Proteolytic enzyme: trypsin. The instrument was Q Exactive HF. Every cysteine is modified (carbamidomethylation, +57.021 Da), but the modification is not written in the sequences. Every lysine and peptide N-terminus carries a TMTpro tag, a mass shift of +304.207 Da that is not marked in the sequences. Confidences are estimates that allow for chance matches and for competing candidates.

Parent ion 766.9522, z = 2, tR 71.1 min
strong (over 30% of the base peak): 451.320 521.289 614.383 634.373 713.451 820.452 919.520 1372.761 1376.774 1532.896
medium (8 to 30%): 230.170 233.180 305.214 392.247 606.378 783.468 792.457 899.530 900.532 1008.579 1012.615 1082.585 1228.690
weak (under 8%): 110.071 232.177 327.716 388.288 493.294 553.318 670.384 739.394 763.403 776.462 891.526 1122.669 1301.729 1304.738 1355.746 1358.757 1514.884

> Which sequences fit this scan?
SELWVYK, probability 99%

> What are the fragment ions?
- 305.214: whole tag
- 392.247: b1
- 451.320: y1
- 493.294: a2
- 521.289: b2
- 606.378: a3
- 614.383: y2
- 634.373: b3
- 713.451: y3
- 792.457: a4
- 820.452: b4
- 891.526: a5
- 899.530: y4
- 919.520: b5
- 1012.615: y5
- 1082.585: b6
- 1532.896: parent

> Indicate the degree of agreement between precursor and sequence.
Error in ppm: +0.2 (calculated m/z 766.9521).